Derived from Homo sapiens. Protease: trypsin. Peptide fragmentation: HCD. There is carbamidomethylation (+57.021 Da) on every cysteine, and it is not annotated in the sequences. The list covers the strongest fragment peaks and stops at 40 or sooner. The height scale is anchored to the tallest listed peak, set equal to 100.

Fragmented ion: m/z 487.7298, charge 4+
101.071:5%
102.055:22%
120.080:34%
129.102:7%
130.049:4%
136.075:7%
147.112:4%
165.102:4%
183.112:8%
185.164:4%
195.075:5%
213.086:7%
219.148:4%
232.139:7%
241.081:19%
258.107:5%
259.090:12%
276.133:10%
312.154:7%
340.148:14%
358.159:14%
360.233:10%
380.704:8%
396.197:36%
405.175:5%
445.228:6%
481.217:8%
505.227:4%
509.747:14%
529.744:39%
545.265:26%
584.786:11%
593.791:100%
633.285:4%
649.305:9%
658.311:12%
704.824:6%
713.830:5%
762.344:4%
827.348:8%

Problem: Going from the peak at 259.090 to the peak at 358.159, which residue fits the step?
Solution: Measured gap 99.069 versus residue mass 99.068: a match to valine (V).

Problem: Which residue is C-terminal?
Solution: Lysine (K)

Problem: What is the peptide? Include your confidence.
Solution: EEVFQEPAEEERDGRK, secure

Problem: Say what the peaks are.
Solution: 101.071 [Imm-Q], 102.055 [a1], 120.080 [Imm-F], 129.102 [y1-H2O], 147.112 [y1], 241.081 [b2-H2O], 258.107 [QE internal], 259.090 [b2], 276.133 [FQ internal], 340.148 [b3-H2O], 358.159 [b3], 360.233 [y3], 380.704 [y6²⁺], 396.197 [y10³⁺], 405.175 [FQE internal], 445.228 [y7²⁺], 505.227 [b4], 509.747 [y8²⁺], 545.265 [y9²⁺], 584.786 [y10-H2O²⁺], 593.791 [y10²⁺], 633.285 [b5], 649.305 [y11-H2O²⁺], 658.311 [y11²⁺], 713.830 [y12-NH3²⁺]

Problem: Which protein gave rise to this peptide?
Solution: RNA-binding protein 27 (RBM27, Q9P2N5), residues 100 to 115.

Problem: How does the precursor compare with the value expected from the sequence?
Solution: m/z calculated: 487.7315. Resulting error: -3.5 ppm.

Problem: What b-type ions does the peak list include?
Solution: b2, b3, b4 and b5.